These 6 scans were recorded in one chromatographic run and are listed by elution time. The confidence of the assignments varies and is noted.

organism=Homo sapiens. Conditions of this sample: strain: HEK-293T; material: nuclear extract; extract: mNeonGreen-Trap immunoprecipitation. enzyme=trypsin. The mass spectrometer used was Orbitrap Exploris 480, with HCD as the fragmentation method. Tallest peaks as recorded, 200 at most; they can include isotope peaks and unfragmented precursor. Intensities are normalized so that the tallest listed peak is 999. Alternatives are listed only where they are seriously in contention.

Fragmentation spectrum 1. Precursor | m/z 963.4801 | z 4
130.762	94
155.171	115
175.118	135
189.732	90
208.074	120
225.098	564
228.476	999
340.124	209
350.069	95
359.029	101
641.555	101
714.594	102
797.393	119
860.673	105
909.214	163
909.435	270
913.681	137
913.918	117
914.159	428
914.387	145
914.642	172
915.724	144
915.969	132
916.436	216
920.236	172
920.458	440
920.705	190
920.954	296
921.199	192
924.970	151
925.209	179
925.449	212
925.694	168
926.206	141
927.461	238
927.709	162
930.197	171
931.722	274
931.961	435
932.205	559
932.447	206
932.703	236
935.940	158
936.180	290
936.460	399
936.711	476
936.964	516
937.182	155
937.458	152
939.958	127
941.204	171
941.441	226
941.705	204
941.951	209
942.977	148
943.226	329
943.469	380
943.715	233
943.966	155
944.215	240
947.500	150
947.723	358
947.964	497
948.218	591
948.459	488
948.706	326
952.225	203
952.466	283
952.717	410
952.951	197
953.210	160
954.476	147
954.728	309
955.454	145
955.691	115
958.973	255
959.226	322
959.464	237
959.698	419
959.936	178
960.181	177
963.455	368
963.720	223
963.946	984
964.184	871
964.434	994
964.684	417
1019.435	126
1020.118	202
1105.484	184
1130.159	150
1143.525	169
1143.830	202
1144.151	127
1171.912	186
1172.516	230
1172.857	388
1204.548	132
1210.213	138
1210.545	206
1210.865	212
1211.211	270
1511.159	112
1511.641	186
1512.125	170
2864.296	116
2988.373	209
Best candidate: no peptide assigned

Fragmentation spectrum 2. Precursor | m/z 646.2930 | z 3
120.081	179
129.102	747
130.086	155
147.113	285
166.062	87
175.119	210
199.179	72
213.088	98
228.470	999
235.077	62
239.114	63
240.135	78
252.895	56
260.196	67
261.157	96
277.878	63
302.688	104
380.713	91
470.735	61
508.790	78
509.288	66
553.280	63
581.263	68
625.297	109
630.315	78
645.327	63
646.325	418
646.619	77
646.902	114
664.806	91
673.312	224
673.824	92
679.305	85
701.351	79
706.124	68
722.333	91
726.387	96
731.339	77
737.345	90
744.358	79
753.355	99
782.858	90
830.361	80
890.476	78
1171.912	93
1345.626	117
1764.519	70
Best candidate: no peptide assigned

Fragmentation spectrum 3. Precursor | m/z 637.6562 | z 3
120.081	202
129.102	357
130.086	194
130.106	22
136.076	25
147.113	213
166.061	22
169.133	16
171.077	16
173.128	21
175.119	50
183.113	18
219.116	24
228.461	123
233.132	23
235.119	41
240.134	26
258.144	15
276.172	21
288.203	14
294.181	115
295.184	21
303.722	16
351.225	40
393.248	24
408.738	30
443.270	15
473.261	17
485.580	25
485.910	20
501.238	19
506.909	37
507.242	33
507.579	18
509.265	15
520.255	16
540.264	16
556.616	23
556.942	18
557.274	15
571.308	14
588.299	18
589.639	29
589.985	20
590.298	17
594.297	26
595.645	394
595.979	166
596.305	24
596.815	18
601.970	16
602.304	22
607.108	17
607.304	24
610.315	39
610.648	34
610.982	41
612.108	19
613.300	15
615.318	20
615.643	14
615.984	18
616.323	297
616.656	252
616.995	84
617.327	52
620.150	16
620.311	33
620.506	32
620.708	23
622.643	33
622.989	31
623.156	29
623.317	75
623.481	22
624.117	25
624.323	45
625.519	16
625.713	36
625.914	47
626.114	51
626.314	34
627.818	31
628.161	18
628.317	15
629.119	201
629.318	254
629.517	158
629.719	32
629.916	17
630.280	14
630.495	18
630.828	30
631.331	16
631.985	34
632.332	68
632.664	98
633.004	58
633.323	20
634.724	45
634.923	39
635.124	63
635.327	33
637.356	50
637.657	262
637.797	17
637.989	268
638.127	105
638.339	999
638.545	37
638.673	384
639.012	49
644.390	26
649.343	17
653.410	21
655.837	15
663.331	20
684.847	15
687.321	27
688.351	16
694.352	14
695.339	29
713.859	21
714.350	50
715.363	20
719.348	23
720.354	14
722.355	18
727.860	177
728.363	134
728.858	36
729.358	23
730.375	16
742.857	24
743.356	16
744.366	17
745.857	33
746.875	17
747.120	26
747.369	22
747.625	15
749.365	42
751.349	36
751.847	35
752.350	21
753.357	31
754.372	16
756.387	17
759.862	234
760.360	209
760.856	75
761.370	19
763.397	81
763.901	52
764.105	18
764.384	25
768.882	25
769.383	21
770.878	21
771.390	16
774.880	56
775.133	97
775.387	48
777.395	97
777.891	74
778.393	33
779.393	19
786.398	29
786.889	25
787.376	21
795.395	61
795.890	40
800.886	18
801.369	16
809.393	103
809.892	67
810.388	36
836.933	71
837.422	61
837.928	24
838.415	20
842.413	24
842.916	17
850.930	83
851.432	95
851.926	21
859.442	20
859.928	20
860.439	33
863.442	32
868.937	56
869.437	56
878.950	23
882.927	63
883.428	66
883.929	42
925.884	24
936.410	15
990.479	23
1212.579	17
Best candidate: unknown

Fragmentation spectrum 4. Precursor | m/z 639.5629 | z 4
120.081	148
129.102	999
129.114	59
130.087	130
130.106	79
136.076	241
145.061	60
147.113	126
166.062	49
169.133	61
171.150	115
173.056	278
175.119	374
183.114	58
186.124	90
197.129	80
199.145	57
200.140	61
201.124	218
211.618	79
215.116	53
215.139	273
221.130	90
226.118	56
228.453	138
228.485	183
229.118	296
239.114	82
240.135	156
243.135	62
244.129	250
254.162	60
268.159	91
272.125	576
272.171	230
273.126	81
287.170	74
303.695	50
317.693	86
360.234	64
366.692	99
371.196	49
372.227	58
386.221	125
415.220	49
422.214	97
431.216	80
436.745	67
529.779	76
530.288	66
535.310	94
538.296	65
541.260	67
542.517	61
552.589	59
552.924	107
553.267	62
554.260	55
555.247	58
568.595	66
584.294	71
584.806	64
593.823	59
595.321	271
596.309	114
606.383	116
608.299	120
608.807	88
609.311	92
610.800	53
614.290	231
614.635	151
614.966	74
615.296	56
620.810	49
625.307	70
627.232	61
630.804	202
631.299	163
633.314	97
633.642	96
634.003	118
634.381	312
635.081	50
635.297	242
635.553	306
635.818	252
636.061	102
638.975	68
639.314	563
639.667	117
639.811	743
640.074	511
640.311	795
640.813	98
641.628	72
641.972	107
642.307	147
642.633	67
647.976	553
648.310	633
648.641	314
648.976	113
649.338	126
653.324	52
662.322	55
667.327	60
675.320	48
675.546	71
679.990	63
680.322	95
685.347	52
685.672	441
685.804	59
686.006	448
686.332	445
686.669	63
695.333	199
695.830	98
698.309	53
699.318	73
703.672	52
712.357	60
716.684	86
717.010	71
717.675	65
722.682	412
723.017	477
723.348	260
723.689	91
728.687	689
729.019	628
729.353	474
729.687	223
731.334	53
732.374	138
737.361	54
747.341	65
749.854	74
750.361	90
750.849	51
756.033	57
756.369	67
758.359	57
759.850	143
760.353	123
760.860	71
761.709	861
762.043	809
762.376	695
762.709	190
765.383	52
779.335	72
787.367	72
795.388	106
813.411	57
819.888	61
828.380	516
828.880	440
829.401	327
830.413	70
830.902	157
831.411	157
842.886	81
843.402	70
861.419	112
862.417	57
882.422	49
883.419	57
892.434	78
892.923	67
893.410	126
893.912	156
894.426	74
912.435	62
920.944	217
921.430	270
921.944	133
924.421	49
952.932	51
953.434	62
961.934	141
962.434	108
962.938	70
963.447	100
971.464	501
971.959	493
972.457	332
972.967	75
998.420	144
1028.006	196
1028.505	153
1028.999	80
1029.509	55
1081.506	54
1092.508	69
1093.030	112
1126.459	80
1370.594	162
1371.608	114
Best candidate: unidentified

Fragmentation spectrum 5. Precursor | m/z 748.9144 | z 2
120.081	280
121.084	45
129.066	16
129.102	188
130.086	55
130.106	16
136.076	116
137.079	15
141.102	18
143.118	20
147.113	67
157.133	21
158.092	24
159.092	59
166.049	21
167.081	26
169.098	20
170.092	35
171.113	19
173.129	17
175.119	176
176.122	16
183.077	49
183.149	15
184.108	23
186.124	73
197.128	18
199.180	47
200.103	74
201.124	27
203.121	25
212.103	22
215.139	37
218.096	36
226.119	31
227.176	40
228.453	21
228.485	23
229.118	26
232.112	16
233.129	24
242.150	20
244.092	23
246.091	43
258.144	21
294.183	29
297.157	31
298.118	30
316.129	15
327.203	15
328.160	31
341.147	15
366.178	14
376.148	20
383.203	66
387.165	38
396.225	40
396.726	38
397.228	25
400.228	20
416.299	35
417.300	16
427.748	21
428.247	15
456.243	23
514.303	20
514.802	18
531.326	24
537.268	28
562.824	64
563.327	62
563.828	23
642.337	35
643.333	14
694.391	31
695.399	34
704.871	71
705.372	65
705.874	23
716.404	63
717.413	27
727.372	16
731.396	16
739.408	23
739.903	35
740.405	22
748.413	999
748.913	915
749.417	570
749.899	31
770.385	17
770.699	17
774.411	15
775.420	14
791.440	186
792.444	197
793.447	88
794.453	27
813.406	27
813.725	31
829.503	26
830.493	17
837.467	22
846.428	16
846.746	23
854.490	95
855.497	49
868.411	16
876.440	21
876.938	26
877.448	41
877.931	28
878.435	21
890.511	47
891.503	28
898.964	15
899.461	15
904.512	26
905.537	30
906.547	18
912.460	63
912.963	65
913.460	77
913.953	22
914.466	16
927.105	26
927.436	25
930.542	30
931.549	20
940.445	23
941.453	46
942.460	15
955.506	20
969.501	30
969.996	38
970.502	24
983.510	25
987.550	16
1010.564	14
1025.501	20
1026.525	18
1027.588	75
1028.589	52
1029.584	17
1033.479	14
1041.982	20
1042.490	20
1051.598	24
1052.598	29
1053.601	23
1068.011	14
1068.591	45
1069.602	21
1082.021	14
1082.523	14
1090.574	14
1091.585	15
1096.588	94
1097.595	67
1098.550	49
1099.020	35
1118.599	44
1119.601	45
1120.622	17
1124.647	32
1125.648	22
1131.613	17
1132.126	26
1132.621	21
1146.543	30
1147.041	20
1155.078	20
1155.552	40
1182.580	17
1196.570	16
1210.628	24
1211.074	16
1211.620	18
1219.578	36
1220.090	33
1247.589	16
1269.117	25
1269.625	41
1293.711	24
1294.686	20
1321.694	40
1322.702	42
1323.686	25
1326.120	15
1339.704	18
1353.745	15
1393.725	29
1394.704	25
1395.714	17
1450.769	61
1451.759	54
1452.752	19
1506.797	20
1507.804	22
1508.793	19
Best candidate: unassigned
Some peaks fit a peptide that may have been co-isolated: LLIQVGHEPMPPTLGTNVLGR, 3+, precursor 748.09. Ions: y1 175.12, b2 227.18, y7 716.40, b8 890.51, y9 930.54, y10 1027.59, b10 1118.60, y11 1124.65

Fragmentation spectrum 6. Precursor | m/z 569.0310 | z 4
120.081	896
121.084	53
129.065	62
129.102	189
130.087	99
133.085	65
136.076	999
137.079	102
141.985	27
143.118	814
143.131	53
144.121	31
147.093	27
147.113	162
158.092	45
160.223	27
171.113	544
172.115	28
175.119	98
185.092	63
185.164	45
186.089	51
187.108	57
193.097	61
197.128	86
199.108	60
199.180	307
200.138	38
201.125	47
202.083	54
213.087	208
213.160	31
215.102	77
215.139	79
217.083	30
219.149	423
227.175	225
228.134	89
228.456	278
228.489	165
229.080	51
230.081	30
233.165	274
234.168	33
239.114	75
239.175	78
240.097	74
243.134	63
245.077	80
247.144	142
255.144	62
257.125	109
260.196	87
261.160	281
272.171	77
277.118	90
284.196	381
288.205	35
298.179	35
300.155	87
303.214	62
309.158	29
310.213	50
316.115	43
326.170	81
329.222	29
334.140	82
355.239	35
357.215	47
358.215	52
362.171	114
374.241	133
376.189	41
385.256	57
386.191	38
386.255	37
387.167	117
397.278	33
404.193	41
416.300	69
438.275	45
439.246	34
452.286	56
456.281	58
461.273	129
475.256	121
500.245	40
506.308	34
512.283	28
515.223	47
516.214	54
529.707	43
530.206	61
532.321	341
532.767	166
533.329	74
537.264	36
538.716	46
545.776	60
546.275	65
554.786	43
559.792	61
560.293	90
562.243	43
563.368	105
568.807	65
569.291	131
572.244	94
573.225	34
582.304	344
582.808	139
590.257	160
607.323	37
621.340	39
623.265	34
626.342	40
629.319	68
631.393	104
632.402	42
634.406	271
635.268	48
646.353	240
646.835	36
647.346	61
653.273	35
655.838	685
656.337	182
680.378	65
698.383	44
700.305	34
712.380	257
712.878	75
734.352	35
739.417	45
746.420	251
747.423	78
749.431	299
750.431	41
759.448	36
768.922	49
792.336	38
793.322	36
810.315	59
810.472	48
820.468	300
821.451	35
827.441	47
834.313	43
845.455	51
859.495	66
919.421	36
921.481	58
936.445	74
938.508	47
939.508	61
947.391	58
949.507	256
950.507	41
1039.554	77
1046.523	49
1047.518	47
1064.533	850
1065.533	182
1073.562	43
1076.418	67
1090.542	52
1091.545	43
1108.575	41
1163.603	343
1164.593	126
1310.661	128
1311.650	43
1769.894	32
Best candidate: VQLSNDFDEYIM(ox)AIEQTIK 35%
Peak labels: {"136.08": "imm. Y", "120.08": "imm. F", "949.51": "y8", "129.10": "y1-H2O", "147.11": "y1", "475.26": "y8^2", "137.08": "imm. Y 13C", "130.09": "y1-NH3", "228.13": "b2", "260.20": "y2", "121.08": "imm. F 13C", "357.22": "y6-H2O^2", "950.51": "y8 13C", "200.14": "a2", "919.42": "b8"}
Likely co-fragmented peptide: GLLLFVDEADAFLRK, 3+, precursor 569.65. Ions: b2 171.11, b3 284.20, y2 303.21, y3 416.30, y4 563.37, y5 634.41, y6 749.43, y7 820.47, y9 1064.53, y10 1163.60